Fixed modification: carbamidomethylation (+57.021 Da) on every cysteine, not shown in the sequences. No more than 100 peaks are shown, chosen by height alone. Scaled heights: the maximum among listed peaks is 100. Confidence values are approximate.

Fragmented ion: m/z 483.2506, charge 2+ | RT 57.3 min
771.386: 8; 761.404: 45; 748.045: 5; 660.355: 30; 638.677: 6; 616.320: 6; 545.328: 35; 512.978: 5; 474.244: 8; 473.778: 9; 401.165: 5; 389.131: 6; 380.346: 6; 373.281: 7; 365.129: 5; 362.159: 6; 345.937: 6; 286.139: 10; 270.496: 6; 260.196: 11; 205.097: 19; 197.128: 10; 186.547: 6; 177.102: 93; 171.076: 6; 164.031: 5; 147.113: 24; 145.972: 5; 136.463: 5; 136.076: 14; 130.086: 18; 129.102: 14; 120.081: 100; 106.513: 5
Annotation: 147.11: y1; 260.20: y2; 373.28: y3; 545.33: y5; 660.36: y6; 761.40: y7; 205.10: b2; 129.10: y1-H2O; 130.09: y1-NH3; 177.10: a2; 474.24: precursor-H2O++; 286.14: internal GDL; 389.13: internal TDGD; 401.17: internal DGDL; 120.08: imm. F
Best hit: GFTDGDLLK, probability 0.99
Mods: none
Chemical formula: C43H68N10O15
Share of listed intensity explained: 78%
Backbone bonds with an ion: 6 of 8
From protein: Glutamate receptor (GRIA2, A0A4X1U552)
Residues: 241-249
Measured neutral mass: 964.487 Da
Cleavage: one end was not made by the enzyme
Order taken from the database: G1-F2, G5-D6

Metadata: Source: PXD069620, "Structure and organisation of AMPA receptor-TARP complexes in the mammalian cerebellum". The sample material stems from Sus scrofa domesticus. Conditions of this sample: material: cerebellar synaptosome AMPA receptor complexes; treatment: GluA4 nanobody (Nb74) pull-down. Protease: trypsin. MS2 spectra: HCD, acquired on Q Exactive Plus.